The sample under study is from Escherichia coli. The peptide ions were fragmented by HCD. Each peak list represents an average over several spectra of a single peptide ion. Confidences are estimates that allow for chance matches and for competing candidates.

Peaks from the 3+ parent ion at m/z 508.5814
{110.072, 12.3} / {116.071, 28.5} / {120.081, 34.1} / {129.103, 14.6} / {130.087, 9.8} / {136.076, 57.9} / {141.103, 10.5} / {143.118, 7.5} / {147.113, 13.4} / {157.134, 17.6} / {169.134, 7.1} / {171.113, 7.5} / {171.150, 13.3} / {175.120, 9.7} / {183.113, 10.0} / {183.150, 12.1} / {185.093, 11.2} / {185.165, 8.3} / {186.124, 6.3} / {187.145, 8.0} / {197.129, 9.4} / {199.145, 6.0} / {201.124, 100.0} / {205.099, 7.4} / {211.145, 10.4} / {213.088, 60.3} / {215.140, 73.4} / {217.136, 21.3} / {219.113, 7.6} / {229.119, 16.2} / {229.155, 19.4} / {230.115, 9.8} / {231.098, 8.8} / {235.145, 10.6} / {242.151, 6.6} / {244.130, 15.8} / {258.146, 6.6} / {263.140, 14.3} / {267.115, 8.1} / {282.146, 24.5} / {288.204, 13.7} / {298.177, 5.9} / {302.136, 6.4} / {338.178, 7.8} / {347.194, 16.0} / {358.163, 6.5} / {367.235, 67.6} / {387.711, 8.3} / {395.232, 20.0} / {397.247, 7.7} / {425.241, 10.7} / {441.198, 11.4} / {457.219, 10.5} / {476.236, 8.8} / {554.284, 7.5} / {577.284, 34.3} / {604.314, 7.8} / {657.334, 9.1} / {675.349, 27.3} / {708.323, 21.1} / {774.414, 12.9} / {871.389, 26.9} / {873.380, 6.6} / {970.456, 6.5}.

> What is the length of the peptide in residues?
It has 13 residues.

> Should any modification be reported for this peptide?
No, nothing to report.

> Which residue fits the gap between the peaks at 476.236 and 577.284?
Between the peaks lies a gap of 101.048, matching threonine (T), for which the residue mass is 101.048.

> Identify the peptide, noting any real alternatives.
DLPDLVYMTEAEK
P(correct): 0.99

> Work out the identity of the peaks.
129.103 (y_1-H2O), 130.087 (y_1-NH3), 136.076 (Y immonium), 147.113 (y_1), 201.124 (a_2), 229.119 (b_2), 258.146 (y_2-H2O), 298.177 (a_3), 302.136 (int(TEA)), 347.194 (y_3), 425.241 (int(PDLV)), 441.198 (b_4), 476.236 (y_4), 554.284 (b_5), 577.284 (y_5), 708.323 (y_6), 871.389 (y_7), 970.456 (y_8)

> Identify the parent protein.
Protein translocase subunit SecA (secA, P10408), residues 422 to 434.